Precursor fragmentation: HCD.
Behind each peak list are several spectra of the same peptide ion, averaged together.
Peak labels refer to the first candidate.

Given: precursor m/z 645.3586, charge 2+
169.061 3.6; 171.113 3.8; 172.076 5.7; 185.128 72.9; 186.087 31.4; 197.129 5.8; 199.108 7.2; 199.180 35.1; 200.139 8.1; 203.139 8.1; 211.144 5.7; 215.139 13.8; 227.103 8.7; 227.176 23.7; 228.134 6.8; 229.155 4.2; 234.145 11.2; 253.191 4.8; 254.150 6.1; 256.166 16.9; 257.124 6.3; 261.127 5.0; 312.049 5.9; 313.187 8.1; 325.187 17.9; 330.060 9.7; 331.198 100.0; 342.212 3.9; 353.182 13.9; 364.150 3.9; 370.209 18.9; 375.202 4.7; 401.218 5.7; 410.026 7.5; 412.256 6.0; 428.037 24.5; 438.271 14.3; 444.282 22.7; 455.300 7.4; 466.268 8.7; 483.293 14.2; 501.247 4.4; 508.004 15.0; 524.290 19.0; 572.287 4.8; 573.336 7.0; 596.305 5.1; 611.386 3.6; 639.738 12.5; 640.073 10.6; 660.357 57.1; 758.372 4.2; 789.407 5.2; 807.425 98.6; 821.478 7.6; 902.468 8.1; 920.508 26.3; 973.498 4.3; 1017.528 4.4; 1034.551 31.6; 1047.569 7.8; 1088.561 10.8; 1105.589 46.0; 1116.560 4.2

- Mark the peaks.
  * 185.128 = b2
* 186.087 = internal AN
* 200.139 = internal NL-CO
* 211.144 = internal LP
* 228.134 = internal NL
* 234.145 = y2
* 256.166 = b3
* 313.187 = y3-H2O
* 331.198 = y3
* 342.212 = a4
* 353.182 = b4-NH3
* 364.150 = internal FSE
* 370.209 = b4
* 375.202 = internal NLF
* 412.256 = internal LANL
* 444.282 = y4
* 455.300 = a5
* 466.268 = b5-NH3
* 483.293 = b5
* 660.357 = y6
* 789.407 = y7-H2O
* 807.425 = y7
* 920.508 = y8
* 1017.528 = y9-NH3
* 1034.551 = y9
* 1088.561 = y10-NH3
* 1105.589 = y10

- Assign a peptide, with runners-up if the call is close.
  ALANLFSELPSK (prob. 0.99)

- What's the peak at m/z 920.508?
  m/z 920.508 is y8: the last 8 residues (LFSELPSK), charge 1+.

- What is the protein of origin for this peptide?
  tRNA-modifying protein YgfZ (ygfZ, P0ADE8), residues 128 to 139.

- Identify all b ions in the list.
  b2, b3, b4 and b5.

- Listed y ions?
  y2, y3, y4, y6, y7, y8, y9 and y10.